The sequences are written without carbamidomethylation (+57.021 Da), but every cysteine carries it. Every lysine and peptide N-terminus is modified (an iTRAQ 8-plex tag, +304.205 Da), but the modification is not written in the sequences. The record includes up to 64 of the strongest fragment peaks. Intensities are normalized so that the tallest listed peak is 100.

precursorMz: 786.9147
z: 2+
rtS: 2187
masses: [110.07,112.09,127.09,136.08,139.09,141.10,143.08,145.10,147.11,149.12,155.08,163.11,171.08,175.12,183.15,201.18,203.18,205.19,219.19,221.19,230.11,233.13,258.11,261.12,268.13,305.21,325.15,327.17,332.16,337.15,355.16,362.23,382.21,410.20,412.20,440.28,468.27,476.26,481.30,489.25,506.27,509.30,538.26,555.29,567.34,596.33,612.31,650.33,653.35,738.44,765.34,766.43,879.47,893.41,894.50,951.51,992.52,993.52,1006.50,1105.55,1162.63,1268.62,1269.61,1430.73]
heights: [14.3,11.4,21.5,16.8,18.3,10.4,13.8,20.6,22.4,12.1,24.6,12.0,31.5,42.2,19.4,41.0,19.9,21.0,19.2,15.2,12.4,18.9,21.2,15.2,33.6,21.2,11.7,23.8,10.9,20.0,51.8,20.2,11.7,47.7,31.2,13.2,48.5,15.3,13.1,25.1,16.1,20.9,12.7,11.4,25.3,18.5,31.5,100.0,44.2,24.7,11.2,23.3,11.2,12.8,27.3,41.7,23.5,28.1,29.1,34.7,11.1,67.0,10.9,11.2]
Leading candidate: YVLQDGSPYAR
Confidence in the match: secure, 99%
Other possibilities: -
Modified residues: only the fixed ones
Molecular formula: C64[13C]7H109N18[15N]O21
Theoretical neutral mass: 1571.8251 Da
Cleavages seen: 7 of 10
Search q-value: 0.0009
Taxon: Capra hircus
Measured neutral mass: 1571.815 Da
What each peak is: y1 (175.12), y4 (506.27), y6 (650.33), y7 (765.34), y8 (893.41), y9 (1006.50), y10 (1105.55), b1 (468.27), b2 (567.34), y4-NH3 (489.25), a1 (440.28), imm. R-NH3 (112.09), imm. Y (136.08)

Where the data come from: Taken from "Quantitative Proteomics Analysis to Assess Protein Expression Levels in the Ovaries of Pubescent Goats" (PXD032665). Origin (species): Capra hircus. Experimental condition: strain: Anhui white goat; material: ovary; itraq mix: prepubertal and pubertal ovaries. Protein digestion was performed with trypsin. Instrument used: Q Exactive HF.